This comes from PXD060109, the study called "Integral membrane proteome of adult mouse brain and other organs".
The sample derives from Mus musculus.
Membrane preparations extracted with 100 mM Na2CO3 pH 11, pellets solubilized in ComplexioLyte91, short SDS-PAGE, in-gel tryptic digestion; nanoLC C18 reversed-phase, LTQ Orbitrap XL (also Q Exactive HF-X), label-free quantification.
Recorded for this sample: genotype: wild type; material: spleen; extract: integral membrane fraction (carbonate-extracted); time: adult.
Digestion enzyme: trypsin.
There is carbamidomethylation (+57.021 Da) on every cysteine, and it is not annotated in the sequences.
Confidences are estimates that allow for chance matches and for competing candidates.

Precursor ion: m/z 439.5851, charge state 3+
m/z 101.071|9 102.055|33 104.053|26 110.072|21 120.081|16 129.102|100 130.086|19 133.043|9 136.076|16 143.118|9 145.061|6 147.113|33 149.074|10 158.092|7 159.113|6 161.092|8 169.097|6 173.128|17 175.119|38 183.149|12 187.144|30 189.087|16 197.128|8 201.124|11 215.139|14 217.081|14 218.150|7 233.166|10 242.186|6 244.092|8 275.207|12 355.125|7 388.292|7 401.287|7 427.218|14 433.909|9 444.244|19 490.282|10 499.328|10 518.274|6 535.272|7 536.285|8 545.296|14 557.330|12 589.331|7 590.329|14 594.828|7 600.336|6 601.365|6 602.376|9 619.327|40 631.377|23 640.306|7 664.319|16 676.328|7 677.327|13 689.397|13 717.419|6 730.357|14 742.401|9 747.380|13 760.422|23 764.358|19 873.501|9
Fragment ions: 101.071 Q immonium, 102.055 E immonium, 129.102 y1-H2O, 130.086 y1-NH3, 147.113 y1, 275.207 y2, 388.292 y3, 427.218 b4-NH3, 433.909 parent-NH3 3+, 444.244 b4, 499.328 y4-NH3, 536.285 y9-H2O 2+, 545.296 y9 2+, 557.330 b5, 594.828 y10 2+, 631.377 y5, 742.401 y6-H2O, 760.422 y6, 873.501 y7
Proposed peptides:
#1 KVSEIEDQLKK, very strong
Mods: none
Formula: C57H101N15O20
Monoisotopic mass: 1315.7347 Da
Error: -1.0 ppm
Intensity explained: 40%
Backbone bonds with an ion: 8 of 10
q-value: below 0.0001
Protein match: Golgb1 protein (Golgb1, B2RWW2)
Protein positions: 2653-2663
Species: Mus musculus
Observed mass: 1315.733 Da
Residues whose order the peaks leave open: S3-E4, D7-Q8